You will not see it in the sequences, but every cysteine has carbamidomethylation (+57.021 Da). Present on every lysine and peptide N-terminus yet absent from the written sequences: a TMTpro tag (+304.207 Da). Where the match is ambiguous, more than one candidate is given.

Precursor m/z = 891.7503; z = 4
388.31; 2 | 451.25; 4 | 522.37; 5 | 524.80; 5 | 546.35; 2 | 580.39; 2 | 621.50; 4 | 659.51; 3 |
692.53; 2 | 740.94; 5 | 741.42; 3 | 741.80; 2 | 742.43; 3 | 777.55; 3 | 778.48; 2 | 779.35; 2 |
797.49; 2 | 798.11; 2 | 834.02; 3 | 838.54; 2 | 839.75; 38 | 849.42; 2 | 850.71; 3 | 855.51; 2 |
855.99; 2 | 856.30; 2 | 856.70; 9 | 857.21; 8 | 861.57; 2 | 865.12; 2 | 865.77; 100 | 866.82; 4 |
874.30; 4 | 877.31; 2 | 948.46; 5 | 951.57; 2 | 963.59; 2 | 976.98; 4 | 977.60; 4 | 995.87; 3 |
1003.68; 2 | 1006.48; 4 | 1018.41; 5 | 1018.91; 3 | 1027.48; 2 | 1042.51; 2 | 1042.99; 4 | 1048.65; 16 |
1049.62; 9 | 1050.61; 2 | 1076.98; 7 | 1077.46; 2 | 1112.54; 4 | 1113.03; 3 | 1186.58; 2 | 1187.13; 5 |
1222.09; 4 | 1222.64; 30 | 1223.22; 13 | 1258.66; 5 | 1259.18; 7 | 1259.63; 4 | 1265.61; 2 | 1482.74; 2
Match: ITAFLQGQTAFAGSDSALKPEEIEK, probability 0.90
Modifications: only the fixed ones
Explained intensity: 16%
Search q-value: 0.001
From protein: Phosphate-binding protein (KY5_3809, A0A291QBG6)
Neutral mass: 3562.972 Da
Specificity: one end was not made by the enzyme
Ion assignments:
388.31; 2 unassigned | 451.25; 4 y1 | 522.37; 5 unassigned | 524.80; 5 y6 2+ | 546.35; 2 unassigned | 580.39; 2 unassigned | 621.50; 4 unassigned | 659.51; 3 unassigned |
692.53; 2 unassigned | 740.94; 5 y7 2+ | 741.42; 3 unassigned | 741.80; 2 unassigned | 742.43; 3 unassigned | 777.55; 3 b12 2+ | 778.48; 2 unassigned | 779.35; 2 unassigned |
797.49; 2 unassigned | 798.11; 2 unassigned | 834.02; 3 unassigned | 838.54; 2 unassigned | 839.75; 38 unassigned | 849.42; 2 unassigned | 850.71; 3 b5 | 855.51; 2 unassigned |
855.99; 2 unassigned | 856.30; 2 unassigned | 856.70; 9 y19-H2O 3+ | 857.21; 8 unassigned | 861.57; 2 unassigned | 865.12; 2 unassigned | 865.77; 100 unassigned | 866.82; 4 unassigned |
874.30; 4 unassigned | 877.31; 2 unassigned | 948.46; 5 unassigned | 951.57; 2 unassigned | 963.59; 2 unassigned | 976.98; 4 unassigned | 977.60; 4 unassigned | 995.87; 3 unassigned |
1003.68; 2 unassigned | 1006.48; 4 unassigned | 1018.41; 5 unassigned | 1018.91; 3 unassigned | 1027.48; 2 unassigned | 1042.51; 2 b18 2+ | 1042.99; 4 unassigned | 1048.65; 16 y6 |
1049.62; 9 y6 isotope | 1050.61; 2 unassigned | 1076.98; 7 unassigned | 1077.46; 2 unassigned | 1112.54; 4 unassigned | 1113.03; 3 unassigned | 1186.58; 2 unassigned | 1187.13; 5 unassigned |
1222.09; 4 unassigned | 1222.64; 30 unassigned | 1223.22; 13 unassigned | 1258.66; 5 b19 2+ | 1259.18; 7 unassigned | 1259.63; 4 unassigned | 1265.61; 2 unassigned | 1482.74; 2 b11

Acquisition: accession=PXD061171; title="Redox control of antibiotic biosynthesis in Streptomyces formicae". The sample originates from Streptomyces formicae. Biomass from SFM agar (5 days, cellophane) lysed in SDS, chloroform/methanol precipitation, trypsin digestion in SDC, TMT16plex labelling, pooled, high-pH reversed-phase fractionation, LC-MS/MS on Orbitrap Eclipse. Recorded for this sample: material: whole-cell biomass; medium: SFM agar; time: 5 days growth. The protease here was trypsin. MS2 spectra: CID, acquired on Orbitrap Eclipse. The fragment scans are low resolution (about ±0.5 m/z).